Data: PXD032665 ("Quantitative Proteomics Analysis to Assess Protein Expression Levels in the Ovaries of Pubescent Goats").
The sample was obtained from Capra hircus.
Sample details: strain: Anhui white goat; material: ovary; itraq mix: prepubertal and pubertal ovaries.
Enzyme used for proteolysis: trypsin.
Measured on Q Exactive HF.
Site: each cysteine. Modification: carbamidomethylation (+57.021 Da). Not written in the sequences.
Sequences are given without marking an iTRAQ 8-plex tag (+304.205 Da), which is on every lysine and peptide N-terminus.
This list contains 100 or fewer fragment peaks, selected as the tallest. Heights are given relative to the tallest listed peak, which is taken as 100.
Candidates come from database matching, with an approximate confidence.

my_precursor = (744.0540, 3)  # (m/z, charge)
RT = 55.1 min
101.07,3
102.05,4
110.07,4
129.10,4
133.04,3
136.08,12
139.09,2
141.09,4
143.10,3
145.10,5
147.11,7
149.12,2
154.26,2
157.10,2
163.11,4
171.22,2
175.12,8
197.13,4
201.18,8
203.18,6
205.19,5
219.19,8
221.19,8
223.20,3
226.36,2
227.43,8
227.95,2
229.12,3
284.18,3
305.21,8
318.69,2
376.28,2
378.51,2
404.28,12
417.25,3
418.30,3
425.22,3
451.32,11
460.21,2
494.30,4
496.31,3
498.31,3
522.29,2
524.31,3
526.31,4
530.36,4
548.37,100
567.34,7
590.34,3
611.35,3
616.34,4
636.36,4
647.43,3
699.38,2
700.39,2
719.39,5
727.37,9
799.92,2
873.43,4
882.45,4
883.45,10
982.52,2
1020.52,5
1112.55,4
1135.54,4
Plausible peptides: {"VYCVGVLDFEQAQLER": "secure"}
Formula: C92[13C]7H156N25[15N]O30S | Theoretical neutral mass: 2229.1407 Da | Intensity explained: 27% | Bond coverage: 11 of 15 | Neutral mass: 2229.140 Da | Order not shown by the fragments: V4-G5, E10-Q11, A12-Q13, L14-E15
Fragment matches: 101.07 (Imm-Q) | 102.05 (Imm-E) | 133.04 (Imm-C(cam)) | 136.08 (Imm-Y) | 175.12 (y1) | 305.21 (cleaved tag) | 376.28 (a1) | 404.28 (b1) | 417.25 (y3) | 567.34 (b2) | 616.34 (y5) | 699.38 (a3) | 727.37 (b3) | 873.43 (y7) | 883.45 (b5) | 982.52 (b6) | 1020.52 (y8) | 1135.54 (y9)